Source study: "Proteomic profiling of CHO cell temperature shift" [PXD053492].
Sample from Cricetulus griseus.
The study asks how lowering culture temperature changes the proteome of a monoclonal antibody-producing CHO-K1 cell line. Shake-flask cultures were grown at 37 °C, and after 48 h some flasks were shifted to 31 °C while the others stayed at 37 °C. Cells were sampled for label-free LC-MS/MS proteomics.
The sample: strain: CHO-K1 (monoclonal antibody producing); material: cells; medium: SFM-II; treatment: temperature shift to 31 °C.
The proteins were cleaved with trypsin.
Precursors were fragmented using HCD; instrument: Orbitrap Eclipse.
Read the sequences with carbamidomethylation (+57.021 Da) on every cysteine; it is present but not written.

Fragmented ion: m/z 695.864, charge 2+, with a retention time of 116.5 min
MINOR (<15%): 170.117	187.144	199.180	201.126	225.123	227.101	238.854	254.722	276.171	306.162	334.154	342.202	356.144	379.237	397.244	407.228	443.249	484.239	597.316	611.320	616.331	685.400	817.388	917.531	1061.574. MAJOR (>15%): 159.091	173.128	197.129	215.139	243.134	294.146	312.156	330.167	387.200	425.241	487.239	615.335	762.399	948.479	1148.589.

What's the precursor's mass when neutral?
1389.713 Da; that is (m/z − 1.00728) times 2.

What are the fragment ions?
- 159.091: imm(W)
- 215.139: a2+
- 225.123: b2-H2O+
- 227.101: PE internal
- 243.134: b2+
- 276.171: FK internal
- 306.162: WF-CO internal
- 312.156: b3-H2O+
- 330.167: b3+
- 334.154: WF internal
- 356.144: PEE internal
- 387.200: SLW internal
- 425.241: b4-H2O+
- 443.249: b4+
- 484.239: KPEE internal
- 487.239: y4+
- 597.316: y5-H2O+
- 611.320: b5-H2O+
- 615.335: y5+
- 762.399: y6+
- 948.479: y7+
- 1061.574: y8+
- 1148.589: y9+

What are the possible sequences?
EISLWFKPEEL - firm, 99%

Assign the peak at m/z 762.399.
The ion observed at m/z 762.399 is y6+. It represents the last 6 residues (FKPEEL), charge 1+.

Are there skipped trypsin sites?
No missed cleavages.